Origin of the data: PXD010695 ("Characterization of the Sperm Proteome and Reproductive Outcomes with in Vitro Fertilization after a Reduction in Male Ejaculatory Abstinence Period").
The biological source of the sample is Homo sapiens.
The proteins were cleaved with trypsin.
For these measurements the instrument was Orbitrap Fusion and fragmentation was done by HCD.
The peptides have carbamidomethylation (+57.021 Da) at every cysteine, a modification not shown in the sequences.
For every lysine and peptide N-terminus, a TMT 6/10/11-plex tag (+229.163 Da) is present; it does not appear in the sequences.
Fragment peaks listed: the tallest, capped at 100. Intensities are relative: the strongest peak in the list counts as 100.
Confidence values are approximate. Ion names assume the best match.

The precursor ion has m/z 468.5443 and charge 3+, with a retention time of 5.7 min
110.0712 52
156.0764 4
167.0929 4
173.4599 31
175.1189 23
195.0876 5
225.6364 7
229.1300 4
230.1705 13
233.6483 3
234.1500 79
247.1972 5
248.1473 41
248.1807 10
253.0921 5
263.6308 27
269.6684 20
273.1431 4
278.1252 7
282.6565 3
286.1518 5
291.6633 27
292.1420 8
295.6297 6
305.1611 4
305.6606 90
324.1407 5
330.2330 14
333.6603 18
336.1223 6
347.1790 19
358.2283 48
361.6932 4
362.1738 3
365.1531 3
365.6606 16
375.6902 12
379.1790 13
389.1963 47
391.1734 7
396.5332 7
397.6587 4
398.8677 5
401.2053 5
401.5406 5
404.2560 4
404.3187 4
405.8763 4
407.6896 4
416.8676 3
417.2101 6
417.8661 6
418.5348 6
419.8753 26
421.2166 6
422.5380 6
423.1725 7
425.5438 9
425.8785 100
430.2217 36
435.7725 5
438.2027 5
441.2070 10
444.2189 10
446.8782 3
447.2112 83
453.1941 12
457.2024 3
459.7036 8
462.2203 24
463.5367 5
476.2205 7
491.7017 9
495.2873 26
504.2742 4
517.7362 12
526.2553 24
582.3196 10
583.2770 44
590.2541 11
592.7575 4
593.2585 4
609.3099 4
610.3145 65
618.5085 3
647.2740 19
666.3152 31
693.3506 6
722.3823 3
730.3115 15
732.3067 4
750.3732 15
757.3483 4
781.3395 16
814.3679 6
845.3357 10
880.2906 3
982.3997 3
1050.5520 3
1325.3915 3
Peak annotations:
y1 +R: 175.1189
y3 +M(+15.99)M: 453.1941
y4 +H: 590.2541
y4 2+: 295.6297
y5 +G: 647.2740
y5 2+: 324.1407
y6 2+ +M(+15.99): 397.6587
b1 +Q: 358.2283
b2 +H: 495.2873
b2 2+: 248.1473
b3 +D: 610.3145
b3 2+: 305.6606
b4 +M(+15.99): 757.3483
b4 2+: 379.1790
b5 +G: 814.3679
b5 2+: 407.6896
b6 2+ +H: 476.2205
y3-CH4SO: 389.1963
y4-CH4SO: 526.2553
y4-CH4SO 2+: 263.6308
y5-CH4SO: 583.2770
y5-CH4SO 2+: 292.1420
y6-CH4SO: 730.3115
y6-CH4SO 2+: 365.6606
y7-CH4SO: 845.3357
y8-CH4SO: 982.3997
b4-CH4SO: 693.3506
b5-CH4SO: 750.3732
a1: 330.2330
a3: 582.3196
prec-CH4SO 3+: 447.2112
imm(H): 110.0712
whole tag: 230.1705
Best candidate: QHDM(+15.99)GHM(+15.99)MR
How sure: uncertain
Lower-ranked matches: QHDM(+15.99)GHMM(+15.99)R (uncertain)
The fragments leave the site open.
From protein: Fibronectin (FN1, P02751); Residues: 487-495; Protein's organism: Homo sapiens; Measured neutral mass: 1402.611 Da